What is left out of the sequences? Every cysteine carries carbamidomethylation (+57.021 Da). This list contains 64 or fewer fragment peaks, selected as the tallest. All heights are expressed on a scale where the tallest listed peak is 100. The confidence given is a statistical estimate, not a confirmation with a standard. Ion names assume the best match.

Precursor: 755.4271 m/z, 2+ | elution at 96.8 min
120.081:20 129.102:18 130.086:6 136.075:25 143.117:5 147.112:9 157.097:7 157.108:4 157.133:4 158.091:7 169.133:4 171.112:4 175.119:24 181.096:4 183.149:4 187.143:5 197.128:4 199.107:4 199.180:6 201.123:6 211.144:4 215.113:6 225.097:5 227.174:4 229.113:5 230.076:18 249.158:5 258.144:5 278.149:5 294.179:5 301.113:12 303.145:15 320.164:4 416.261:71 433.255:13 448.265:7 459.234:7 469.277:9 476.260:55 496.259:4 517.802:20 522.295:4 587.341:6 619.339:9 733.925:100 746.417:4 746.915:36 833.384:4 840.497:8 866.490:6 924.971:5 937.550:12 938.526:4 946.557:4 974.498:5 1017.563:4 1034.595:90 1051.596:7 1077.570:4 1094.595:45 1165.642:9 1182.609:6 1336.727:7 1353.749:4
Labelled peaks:
- y1 +R, 175.119
- y4 +ALG, 416.261
- y8, 840.497
- y9 +P, 937.550
- y9 2+, 469.277
- y10 +P, 1034.595
- y10 2+, 517.802
- y12 +YR, 1353.749
- b1 +(carb)-L, 157.097
- b2 +Y, 320.164
- b3 +R, 476.260
- b7, 866.490
- b9 +LD, 1094.595
- b10 +A, 1165.642
- y1-H2O, 157.108
- y1-NH3, 158.091
- y2-NH3, 215.113
- y10-NH3, 1017.563
- y11-NH3 2+, 587.341
- y12-NH3, 1336.727
- b3-NH3, 459.234
- b9-NH3, 1077.570
- a1, 129.102
- a3, 448.265
- p-H2O 2+, 746.417
- p-NH3 2+, 746.915
- internal LG-CO, 143.117
- internal PV-CO, 169.133
- internal LG, 171.112
- internal PV, 197.128
- internal PPV, 294.179
- internal PPVLD, 522.295
- immonium Y, 136.075
Plausible peptides:
  (carb)-LYRPPPVLDALGR - 99%
Formula: C69H112N20O18
Calculated mass: 1508.8463 Da
Intensity explained: 63%
Backbone bonds with an ion: 9 of 12
Stretches of unproven order: P6-V7, L8-D9, L11-G12

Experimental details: Organism: Homo sapiens. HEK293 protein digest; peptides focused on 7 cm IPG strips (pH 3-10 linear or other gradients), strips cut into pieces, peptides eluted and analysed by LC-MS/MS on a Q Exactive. Conditions of this sample: run type: fraction series; strain: HEK293; material: cells; dose: 1 mg peptide; fraction: 04. Protease for the digest: trypsin. Fragmentation: HCD.